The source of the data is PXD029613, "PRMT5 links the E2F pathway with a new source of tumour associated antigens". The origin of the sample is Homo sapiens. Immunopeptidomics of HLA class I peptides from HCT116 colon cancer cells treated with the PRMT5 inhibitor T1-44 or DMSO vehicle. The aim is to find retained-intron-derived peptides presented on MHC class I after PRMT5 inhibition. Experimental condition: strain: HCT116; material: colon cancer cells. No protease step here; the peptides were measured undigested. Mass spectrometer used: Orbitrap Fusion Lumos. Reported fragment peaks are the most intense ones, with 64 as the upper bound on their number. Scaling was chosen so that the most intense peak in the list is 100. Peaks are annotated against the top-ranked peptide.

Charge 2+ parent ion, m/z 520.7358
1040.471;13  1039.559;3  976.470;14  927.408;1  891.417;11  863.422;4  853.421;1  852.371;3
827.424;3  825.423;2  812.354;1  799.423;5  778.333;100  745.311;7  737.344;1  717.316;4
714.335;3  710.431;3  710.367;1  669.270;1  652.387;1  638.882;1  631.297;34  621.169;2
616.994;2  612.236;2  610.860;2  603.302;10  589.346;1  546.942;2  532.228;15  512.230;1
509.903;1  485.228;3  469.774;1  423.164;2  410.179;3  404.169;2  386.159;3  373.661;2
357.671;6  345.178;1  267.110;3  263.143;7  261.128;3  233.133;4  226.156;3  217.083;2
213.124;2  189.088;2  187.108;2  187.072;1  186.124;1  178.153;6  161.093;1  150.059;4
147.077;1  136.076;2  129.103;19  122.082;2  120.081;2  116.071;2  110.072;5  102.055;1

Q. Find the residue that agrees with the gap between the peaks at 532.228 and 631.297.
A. The peaks are 99.069 apart, matching valine (V) with residue mass 99.068.

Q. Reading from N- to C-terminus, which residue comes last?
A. M = methionine.

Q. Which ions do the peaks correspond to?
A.
y1+: 150.06
y2+: 263.14
y3+: 410.18
b2+: 267.11
b3+: 404.17
b4+: 532.23
b5+: 631.30
b6+: 778.33
b7+: 891.42
y6-CH4SO+: 710.37
b3-H2O+: 386.16
b6-CH4SO+: 714.34
b7-CH4SO+: 827.42
a5+: 603.30
a7+: 863.42
prec+: 1040.47
int. M(ox)L-CO: 233.13
int. M(ox)L: 261.13
int. HQVM(ox): 512.23
immonium E: 102.06
immonium H: 110.07

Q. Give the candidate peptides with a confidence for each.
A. HEHQVM(ox)LM
Estimated probability: 99%

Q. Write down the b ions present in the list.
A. b2, b3, b4, b5, b6 and b7.

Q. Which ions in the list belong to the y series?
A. y1, y2 and y3.

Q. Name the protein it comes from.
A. Non-POU domain-containing octamer-binding protein (NONO, Q15233), residues 305 to 312.

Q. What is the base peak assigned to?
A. The ion at m/z 778.333 is b6+, corresponding to the first 6 residues (HEHQVM), charge 1+.